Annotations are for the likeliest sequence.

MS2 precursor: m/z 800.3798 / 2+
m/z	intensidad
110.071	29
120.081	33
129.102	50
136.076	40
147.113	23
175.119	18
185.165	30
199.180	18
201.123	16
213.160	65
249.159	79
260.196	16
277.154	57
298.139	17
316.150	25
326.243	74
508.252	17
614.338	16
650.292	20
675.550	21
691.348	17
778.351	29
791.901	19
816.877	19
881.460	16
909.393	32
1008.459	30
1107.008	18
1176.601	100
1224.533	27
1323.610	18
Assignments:
imm. Y	136.08
y1	175.12
a2	249.16
b2	277.15
internal-VSE-H2O	298.14
internal-VSE	316.15
y5	650.29
y6	778.35
y7	909.39
y8	1008.46
y10	1224.53
y11	1323.61
Ranking:
* YLVSEVMQSMEQR (99%)
Calculated monoisotopic mass: 1598.7433 Da
Error: +1.1 ppm
Intensity explained: 40%
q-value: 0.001
Neutral mass: 1598.745 Da

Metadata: Recorded for this sample: material: biological traces on historical clothing; extract: SDS-PAGE single band, trypsin digest. The peptides come from proteins digested with trypsin. The mass spectrometer was Orbitrap Astral.